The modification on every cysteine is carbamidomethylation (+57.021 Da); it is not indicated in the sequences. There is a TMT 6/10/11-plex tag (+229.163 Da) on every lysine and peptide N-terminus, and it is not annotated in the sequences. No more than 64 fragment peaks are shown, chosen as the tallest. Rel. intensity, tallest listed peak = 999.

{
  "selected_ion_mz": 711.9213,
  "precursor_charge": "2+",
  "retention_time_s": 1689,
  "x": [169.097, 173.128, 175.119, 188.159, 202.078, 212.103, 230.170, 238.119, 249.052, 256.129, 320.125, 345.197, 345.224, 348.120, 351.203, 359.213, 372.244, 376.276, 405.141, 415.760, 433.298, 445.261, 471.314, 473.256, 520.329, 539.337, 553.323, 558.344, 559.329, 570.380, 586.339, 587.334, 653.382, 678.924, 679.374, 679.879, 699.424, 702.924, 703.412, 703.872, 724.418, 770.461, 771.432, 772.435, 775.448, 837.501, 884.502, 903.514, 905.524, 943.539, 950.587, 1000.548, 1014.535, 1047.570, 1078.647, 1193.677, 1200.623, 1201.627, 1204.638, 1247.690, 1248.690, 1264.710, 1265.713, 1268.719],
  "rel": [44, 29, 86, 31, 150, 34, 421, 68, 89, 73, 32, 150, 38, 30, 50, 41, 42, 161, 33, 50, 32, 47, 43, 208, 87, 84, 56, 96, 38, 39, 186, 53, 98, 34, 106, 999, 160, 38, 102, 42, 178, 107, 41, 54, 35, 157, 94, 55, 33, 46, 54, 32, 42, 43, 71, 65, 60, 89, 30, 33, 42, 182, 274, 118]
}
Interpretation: DQIIANYK (high)
Modified residues: only the fixed ones; Theoretical neutral mass: 1421.8284 Da; Matched intensity: 39%; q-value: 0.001; Observed mass: 1421.828 Da; Order taken from the database: none
Matched peaks:
- tag ion, 230.170
- b1, 345.197
- y1, 376.276
- a2, 445.261
- b2, 473.256
- y2, 539.337
- a3, 558.344
- b3, 586.339
- y3, 653.382
- b4, 699.424
- precursor-NH3++, 703.412
- y4, 724.418
- b5, 770.461
- y5, 837.501
- b6, 884.502
- y6, 950.587
- b7, 1047.570
- y7, 1078.647

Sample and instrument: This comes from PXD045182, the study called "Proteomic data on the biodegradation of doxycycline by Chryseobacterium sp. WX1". The sample comes from Chryseobacterium sp. P567. Sample conditions: strain: WX1; material: cells; time: 24 h; medium: doxycycline degradation medium. Proteins were subjected to digestion with trypsin. Peptides were fragmented with HCD and the spectra were recorded on Orbitrap Exploris 480.